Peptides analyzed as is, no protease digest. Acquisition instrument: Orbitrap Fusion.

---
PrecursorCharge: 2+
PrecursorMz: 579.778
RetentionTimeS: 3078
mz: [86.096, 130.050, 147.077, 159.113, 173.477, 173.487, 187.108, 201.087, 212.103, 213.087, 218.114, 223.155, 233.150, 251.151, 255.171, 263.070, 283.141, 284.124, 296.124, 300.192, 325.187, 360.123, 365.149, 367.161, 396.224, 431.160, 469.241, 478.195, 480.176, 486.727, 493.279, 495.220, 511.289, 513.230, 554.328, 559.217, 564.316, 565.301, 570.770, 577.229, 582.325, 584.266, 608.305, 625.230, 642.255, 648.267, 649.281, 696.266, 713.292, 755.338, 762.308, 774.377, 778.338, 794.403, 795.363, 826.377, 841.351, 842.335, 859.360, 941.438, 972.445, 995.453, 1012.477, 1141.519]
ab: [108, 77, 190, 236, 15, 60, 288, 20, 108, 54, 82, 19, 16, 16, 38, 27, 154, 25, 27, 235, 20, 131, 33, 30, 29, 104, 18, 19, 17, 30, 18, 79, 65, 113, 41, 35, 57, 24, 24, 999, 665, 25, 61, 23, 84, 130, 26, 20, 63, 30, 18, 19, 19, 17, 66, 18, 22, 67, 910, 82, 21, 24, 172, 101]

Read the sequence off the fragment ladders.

The neutral mass of the precursor (m/z 579.778, 2+) is 1157.541 Da.

Here is the y series, read from the C-terminus and starting from water plus a proton (19.018):
y1 147.077: +128.059 = Q
y2 218.114: +71.037 = A
y3 365.149: +147.035 = M(+15.99)
y4 480.176: +115.027 = D
y5 577.229: +97.053 = P
y6 648.267: +71.038 = A
y7 762.308: +114.041 = N
y8 859.360: +97.052 = P
y9 972.445: +113.085 = L/I
What is left from the last y ion to MH+: 186.10 = a gap that fits S + V (order open)

Take a proton (1.007) as the start and read the b series from the N-terminus:
b2 187.108: +186.101 = a gap that fits S + V (order open)
b3 300.192: +113.084 = L/I
b5 511.289: +211.097 = a gap that fits N + P (order open)
b6 582.325: +71.036 = A
b8 794.403: +212.078 = a gap that fits D + P (order open)
b9 941.438: +147.035 = M(+15.99)
b10 1012.477: +71.039 = A
Last b ion to MH+ minus water: 128.06 = Q

So far the sequence reads {186.101}LPNAPDM[+15.9949]AQ, with masses in place of the unread parts. I and L are not distinguished.

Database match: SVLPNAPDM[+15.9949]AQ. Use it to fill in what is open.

186.101 Da is SV, whose residues add up to 186.100.
Whole peptide: calculated 1157.539 Da, measured 1157.541.

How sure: 0.99
Explained peaks: 86.096 = L/I immonium, 130.050 = y1-NH3+, 147.077 = y1+, 159.113 = a2+, 187.108 = b2+, 201.087 = y2-NH3+, 212.103 = int PN, 213.087 = int PD, 218.114 = y2+, 263.070 = int DM[+15.9949], 283.141 = int PNA, 284.124 = int APD, 300.192 = b3+, 325.187 = int LPN, 360.123 = int PDM[+15.9949], 365.149 = y3+, 396.224 = int LPNA, 431.160 = int APDM[+15.9949], 480.176 = y4+, 493.279 = b5-H2O+, 495.220 = int PNAPD, 511.289 = b5+, 513.230 = y5-CH4SO+, 554.328 = a6+, 559.217 = y5-H2O+, 564.316 = b6-H2O+, 565.301 = b6-NH3+, 570.770 = parent-H2O++, 577.229 = y5+, 582.325 = b6+, 584.266 = y6-CH4SO+, 642.255 = int PNAPDM[+15.9949], 648.267 = y6+, 762.308 = y7+, 794.403 = b8+, 795.363 = y8-CH4SO+, 841.351 = y8-H2O+, 842.335 = y8-NH3+, 859.360 = y8+, 941.438 = b9+, 972.445 = y9+, 995.453 = b10-NH3+, 1012.477 = b10+